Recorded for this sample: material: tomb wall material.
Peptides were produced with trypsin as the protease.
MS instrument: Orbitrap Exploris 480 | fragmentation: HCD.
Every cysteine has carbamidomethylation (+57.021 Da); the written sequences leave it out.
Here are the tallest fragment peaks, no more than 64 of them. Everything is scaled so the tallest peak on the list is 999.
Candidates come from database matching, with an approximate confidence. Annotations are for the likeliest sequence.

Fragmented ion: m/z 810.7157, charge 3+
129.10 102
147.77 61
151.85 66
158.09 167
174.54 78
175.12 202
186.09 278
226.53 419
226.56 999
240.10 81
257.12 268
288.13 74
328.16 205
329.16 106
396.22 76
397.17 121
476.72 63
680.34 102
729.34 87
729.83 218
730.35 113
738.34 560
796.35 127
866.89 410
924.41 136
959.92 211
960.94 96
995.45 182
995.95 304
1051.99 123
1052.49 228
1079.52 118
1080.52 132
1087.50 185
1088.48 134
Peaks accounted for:
175.12 y1
680.34 y5
1079.52 y9
738.34 y13^2
866.89 y16^2
924.41 y17^2
959.92 y18^2
995.45 y19^2
1051.99 y20^2
1087.50 y21^2
186.09 b2
257.12 b3
328.16 b4
1052.49 b12
729.34 y13-H2O^2
729.83 y13-NH3^2
240.10 b3-NH3
158.09 a2
397.17 internal-PPSD
995.95 y19^2+i
1080.52 y9+i
Putative peptide: NAAALAADGAEPPSDLNGDADYRR (99%)
Mods: none
Molecular formula: C100H156N32O39
Calculated monoisotopic mass: 2429.1207 Da
Backbone bonds with an ion: 12 of 23
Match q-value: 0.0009
Precursor neutral mass: 2429.125 Da
Order taken from the database: N1-A2, G9-E11, P13-D15, L16-D19, A20-R23